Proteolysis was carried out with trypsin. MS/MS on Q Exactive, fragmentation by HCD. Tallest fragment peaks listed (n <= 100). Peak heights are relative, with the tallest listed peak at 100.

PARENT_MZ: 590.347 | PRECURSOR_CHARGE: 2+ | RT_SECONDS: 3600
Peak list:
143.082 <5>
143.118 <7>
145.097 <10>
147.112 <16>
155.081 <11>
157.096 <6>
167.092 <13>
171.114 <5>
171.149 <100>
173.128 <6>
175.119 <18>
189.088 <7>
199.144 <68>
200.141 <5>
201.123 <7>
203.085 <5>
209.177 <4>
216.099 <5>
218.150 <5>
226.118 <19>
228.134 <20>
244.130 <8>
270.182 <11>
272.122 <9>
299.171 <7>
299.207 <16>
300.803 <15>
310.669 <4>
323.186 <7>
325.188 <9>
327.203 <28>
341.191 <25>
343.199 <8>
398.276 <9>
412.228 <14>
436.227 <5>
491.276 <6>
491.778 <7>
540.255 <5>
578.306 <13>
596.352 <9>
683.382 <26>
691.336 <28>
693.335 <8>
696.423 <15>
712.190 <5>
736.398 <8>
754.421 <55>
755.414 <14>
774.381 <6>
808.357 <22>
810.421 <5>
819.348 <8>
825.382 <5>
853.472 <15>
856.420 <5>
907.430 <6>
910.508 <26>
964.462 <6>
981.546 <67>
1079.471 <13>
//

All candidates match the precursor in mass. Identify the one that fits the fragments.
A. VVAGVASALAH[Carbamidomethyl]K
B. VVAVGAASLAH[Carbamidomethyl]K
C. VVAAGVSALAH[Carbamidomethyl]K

It is A, VVAGVASALAH[Carbamidomethyl]K. The counts of b and y ions that match are 13 for A, 10 for B and 10 for C.

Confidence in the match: strong, 90%
Labelled peaks: a_2 171.15, b_2 199.14, y_10 981.55, y_7 754.42, b_4 327.20, y_9 910.51, y_6 683.38, y_2 341.19, internal VAG 228.13, a_4 299.21, y_1 147.11, y_8 853.47, y_3 412.23, b_3 270.18, y_5 596.35, internal ASAL 343.20, y_7-H2O 736.40, y_10^2+ isotope 491.78, internal AGVA 299.17, internal VA-CO 143.12, y_10^2+ 491.28, internal GV 157.10, internal VA 171.11